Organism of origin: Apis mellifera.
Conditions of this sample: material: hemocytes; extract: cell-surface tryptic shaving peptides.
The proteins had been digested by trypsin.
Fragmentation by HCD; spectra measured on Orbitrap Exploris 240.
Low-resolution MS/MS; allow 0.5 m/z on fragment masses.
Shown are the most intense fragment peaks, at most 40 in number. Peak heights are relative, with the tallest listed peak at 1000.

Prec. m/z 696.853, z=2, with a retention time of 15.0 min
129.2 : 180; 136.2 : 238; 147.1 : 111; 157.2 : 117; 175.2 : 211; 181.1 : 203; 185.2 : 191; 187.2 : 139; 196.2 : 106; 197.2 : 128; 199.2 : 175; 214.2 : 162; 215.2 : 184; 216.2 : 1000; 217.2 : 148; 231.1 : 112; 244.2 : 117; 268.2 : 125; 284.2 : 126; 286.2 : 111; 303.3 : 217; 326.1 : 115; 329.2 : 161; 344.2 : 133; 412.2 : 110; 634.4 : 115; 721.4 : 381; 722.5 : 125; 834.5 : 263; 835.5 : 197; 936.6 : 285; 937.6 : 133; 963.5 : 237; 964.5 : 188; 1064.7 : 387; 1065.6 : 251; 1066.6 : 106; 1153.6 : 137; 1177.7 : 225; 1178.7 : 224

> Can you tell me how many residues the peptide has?
Peptide length = 12 residues.

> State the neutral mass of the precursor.
1391.691 Da, obtained as 2 × (m/z − 1.00728).

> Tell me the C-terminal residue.
Arginine [R].

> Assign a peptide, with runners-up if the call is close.
  SQLTELSTTEQR, 99%

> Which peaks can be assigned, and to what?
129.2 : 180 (unknown); 136.2 : 238 (unknown); 147.1 : 111 (unknown); 157.2 : 117 (y1-H2O); 175.2 : 211 (y1); 181.1 : 203 (unknown); 185.2 : 191 (unknown); 187.2 : 139 (unknown); 196.2 : 106 (unknown); 197.2 : 128 (unknown); 199.2 : 175 (b2-NH3); 214.2 : 162 (unknown); 215.2 : 184 (unknown); 216.2 : 1000 (b2); 217.2 : 148 (unknown); 231.1 : 112 (unknown); 244.2 : 117 (unknown); 268.2 : 125 (unknown); 284.2 : 126 (unknown); 286.2 : 111 (y2-NH3); 303.3 : 217 (y2); 326.1 : 115 (unknown); 329.2 : 161 (b3); 344.2 : 133 (unknown); 412.2 : 110 (b4-H2O); 634.4 : 115 (y5); 721.4 : 381 (y6); 722.5 : 125 (y6 13C); 834.5 : 263 (y7); 835.5 : 197 (unknown); 936.6 : 285 (unknown); 937.6 : 133 (unknown); 963.5 : 237 (y8); 964.5 : 188 (unknown); 1064.7 : 387 (y9); 1065.6 : 251 (y9 13C); 1066.6 : 106 (unknown); 1153.6 : 137 (unknown); 1177.7 : 225 (y10); 1178.7 : 224 (unknown)

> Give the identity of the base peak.
You are looking at b2 at m/z 216.2, which corresponds to the first 2 residues (SQ), charge 1+.